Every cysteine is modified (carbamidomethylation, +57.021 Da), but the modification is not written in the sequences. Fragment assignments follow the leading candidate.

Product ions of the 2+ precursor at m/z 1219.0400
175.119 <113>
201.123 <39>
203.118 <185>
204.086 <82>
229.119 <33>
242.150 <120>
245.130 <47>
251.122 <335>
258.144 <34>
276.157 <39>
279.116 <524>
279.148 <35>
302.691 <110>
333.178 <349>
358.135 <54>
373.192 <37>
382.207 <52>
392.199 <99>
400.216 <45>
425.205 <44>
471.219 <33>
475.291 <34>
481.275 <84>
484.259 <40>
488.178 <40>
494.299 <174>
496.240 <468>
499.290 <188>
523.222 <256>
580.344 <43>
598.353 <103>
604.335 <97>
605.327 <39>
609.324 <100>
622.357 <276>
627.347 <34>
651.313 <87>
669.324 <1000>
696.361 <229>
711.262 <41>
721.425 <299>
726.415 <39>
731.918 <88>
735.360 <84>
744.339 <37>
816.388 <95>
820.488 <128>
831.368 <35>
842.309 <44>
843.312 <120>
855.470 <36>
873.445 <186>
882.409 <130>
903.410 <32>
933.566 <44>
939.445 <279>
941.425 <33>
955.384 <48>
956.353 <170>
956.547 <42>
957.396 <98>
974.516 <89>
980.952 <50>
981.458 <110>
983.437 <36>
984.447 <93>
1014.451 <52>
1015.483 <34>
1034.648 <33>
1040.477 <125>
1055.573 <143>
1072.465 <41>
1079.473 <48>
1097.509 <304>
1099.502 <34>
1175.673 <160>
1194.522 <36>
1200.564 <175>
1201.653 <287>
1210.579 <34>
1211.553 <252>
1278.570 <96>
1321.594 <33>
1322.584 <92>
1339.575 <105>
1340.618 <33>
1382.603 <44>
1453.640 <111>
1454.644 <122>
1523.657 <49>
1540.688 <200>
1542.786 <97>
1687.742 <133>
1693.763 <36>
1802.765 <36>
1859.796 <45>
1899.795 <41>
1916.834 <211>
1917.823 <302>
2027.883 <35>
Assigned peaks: 251.122 (a2), 258.144 (y2-H2O), 276.157 (y2), 279.116 (b2), 333.178 (y3), 358.135 (internal QGGD), 373.192 (internal MIQ), 392.199 (b3), 496.240 (y4), 609.324 (y5), 696.361 (y6), 882.409 (y8), 939.445 (y9), 983.437 (b9), 984.447 (b9 M+1), 1014.451 (y20-NH3²⁺), 1040.477 (y10), 1079.473 (y21²⁺), 1097.509 (y11), 1194.522 (y12-NH3), 1211.553 (y12), 1321.594 (y13-H2O), 1322.584 (y13-NH3), 1339.575 (b12), 1453.640 (y14), 1454.644 (y14 M+1), 1523.657 (y15-NH3), 1540.688 (y15), 1687.742 (y16), 1802.765 (y17), 1859.796 (y18), 1899.795 (y19-NH3), 1916.834 (y19), 1917.823 (y19 M+1), 2027.883 (y20-NH3)
Peptide: FMIQGGDFSNQNGTGGESIYGEK selected as M+1 (strong)
Molecular formula: C104H154N28O38S; Cleavages seen: 18 of 22; From protein: Peptidyl-prolyl cis-trans isomerase D (PPID, Q08752); Residues: 80-102

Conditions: The sample derives from Homo sapiens. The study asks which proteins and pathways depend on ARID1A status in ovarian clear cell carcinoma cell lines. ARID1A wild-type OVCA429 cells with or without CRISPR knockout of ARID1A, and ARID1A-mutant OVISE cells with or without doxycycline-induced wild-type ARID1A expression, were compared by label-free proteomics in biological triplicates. Sample details: strain: OVISE; material: cultured cells; genotype: ARID1A mutant with tet-inducible wild-type ARID1A; treatment: vehicle (DMSO); time: 96 h; medium: RPMI 1640 with 10% fetal calf serum. Digestion of the proteins employed trypsin. Fragmentation | HCD.